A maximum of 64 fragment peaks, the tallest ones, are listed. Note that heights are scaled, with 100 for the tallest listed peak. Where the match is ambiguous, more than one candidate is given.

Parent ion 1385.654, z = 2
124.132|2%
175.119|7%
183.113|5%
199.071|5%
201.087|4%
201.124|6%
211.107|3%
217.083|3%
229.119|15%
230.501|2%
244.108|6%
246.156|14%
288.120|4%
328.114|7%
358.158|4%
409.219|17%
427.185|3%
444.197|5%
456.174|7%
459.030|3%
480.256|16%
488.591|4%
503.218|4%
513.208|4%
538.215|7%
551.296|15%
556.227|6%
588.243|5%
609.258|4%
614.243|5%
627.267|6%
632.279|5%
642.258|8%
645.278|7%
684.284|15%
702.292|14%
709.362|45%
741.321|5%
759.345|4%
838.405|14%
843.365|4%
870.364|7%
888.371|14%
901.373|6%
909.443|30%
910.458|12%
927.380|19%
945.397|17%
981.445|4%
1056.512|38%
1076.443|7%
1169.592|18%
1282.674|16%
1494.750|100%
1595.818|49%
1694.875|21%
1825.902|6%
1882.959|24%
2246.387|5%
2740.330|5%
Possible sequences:
1. EVESEAGWGMVTPDLLFAEGTAAYAR (prob. 99%)
Elemental formula: C123H184N30O41S | Calculated monoisotopic mass: 2769.2956 Da | Explained intensity: 83% | Species: Homo sapiens | Order not shown by the fragments: E1-V2, S4-A6, P13-D14, G20-T21
Peaks accounted for: 175.119 [y1], 199.071 [int(ES-18)], 201.087 [int(EA)], 201.124 [a2], 211.107 [b2-18], 217.083 [int(ES)], 229.119 [b2], 244.108 [int(GW)], 246.156 [y2], 288.120 [int(SEA)], 358.158 [b3], 409.219 [y3], 427.185 [b4-18], 480.256 [y4], 551.296 [y5], 556.227 [b5-18], 627.267 [b6-18], 645.278 [b6], 684.284 [b7-18], 702.292 [b7], 709.362 [y7], 838.405 [y8], 870.364 [b8-18], 888.371 [b8], 909.443 [y9], 927.380 [b9-18], 945.397 [b9], 1056.512 [y10], 1076.443 [b10], 1169.592 [y11], 1282.674 [y12], 1494.750 [y14], 1595.818 [y15], 1694.875 [y16], 1825.902 [y17], 1882.959 [y18]

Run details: Material from Homo sapiens was analysed. Fragmentation was carried out by HCD.